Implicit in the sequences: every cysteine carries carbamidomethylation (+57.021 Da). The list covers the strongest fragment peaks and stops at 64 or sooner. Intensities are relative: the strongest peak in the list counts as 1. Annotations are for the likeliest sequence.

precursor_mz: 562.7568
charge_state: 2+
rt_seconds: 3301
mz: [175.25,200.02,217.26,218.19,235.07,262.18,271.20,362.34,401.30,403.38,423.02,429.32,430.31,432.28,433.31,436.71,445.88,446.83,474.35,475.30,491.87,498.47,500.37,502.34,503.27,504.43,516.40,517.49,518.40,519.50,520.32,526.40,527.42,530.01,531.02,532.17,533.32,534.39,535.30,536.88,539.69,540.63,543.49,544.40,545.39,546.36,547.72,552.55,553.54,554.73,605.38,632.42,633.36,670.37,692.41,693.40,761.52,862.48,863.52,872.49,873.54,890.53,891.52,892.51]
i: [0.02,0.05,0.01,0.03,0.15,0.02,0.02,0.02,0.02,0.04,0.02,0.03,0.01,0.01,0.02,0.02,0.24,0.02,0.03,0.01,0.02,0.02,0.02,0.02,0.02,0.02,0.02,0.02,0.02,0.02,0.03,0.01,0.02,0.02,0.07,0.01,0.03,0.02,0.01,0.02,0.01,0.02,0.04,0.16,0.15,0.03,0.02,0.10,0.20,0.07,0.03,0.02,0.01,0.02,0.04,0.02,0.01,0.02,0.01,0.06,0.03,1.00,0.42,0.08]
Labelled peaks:
175.25 y1
403.38 y3
474.35 y4
605.38 y5
692.41 y6
890.53 y8
445.88 y8++
235.07 b2
520.32 b5
872.49 y8-H2O
502.34 b5-H2O
553.54 p-H2O++
475.30 y4 isotope
693.40 y6 isotope
891.52 y8 isotope
Ranking:
- SM(ox)PTSMALDR - secure, 99%
Elemental formula: C44H77N13O17S2
Calculated monoisotopic mass: 1123.5002 Da
Precursor mass error: -1.0 ppm
Matched intensity: 61%
Cleavages seen: 6 of 9
Order taken from the database: S1-M2, P3-T4, L8-D9

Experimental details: Species sampled: Homo sapiens. Conditions of this sample: material: carotid atherosclerotic plaque tissue; clinical group: carotid atherosclerosis; method: SDS-PAGE in-gel tryptic digest, label-free LC-MS/MS; fraction: gel band 9. Protein digestion was performed with trypsin. Spectra were acquired by CID fragmentation. Fragments were measured at unit resolution, so match them within 0.5 m/z.